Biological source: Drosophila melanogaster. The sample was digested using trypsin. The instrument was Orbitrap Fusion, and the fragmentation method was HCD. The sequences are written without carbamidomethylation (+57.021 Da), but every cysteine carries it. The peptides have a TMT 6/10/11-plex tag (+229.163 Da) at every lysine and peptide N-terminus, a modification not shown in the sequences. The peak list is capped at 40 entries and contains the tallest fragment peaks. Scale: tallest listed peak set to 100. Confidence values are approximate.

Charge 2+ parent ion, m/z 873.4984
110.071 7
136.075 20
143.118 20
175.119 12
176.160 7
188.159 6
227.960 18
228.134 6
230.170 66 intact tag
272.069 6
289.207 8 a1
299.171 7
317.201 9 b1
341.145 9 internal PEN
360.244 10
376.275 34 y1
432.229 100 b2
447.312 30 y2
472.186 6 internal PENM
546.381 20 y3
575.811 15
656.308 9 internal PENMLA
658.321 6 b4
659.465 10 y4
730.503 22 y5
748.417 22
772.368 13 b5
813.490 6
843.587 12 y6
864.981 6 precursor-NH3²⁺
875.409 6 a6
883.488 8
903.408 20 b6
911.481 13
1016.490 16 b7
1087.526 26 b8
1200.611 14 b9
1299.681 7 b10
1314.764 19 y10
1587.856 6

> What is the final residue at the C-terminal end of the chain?
K (lysine).

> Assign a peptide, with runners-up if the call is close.
SDPENMLAIVAK
Posterior probability: 0.99